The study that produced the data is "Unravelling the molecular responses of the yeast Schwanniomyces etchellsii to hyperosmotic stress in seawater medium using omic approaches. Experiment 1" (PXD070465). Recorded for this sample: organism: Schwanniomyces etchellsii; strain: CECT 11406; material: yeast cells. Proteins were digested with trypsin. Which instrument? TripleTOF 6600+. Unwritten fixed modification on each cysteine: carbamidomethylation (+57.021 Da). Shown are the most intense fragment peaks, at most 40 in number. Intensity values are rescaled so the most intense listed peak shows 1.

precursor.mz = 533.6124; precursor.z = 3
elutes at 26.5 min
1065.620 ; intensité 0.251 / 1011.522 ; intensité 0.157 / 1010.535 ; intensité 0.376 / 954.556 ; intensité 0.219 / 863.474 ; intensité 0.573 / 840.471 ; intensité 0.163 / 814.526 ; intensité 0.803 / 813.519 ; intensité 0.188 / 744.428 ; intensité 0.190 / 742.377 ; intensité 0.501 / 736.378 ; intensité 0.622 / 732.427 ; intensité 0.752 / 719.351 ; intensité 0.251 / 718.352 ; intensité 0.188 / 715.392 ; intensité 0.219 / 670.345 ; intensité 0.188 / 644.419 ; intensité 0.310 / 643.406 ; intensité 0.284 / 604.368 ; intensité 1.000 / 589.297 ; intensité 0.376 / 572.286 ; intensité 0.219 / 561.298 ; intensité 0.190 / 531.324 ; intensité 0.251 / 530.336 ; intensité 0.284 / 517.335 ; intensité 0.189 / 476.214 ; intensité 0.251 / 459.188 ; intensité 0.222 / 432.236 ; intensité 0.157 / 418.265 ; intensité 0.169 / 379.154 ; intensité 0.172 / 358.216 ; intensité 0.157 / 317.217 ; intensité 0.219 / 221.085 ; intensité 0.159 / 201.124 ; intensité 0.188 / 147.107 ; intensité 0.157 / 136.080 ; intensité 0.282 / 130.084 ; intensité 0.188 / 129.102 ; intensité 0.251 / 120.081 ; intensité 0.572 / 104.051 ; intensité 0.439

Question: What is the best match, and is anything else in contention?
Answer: YTNPLFMQSVTAVK, very high, 99%

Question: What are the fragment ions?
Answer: 317.217 y3; 418.265 y4; 517.335 y5; 604.368 y6; 732.427 y7; 863.474 y8; 432.236 y8^2; 1010.535 y9; 379.154 b3; 476.214 b4; 589.297 b5; 736.378 b6; 129.102 y1-H2O; 130.084 y1-NH3; 201.124 y4-NH3^2; 715.392 y7-NH3; 459.188 b4-NH3; 718.352 b6-H2O; 719.351 b6-NH3; 104.051 Imm-M; 120.081 Imm-F

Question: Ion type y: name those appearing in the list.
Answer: y3, y4, y5, y6, y7, y8 and y9.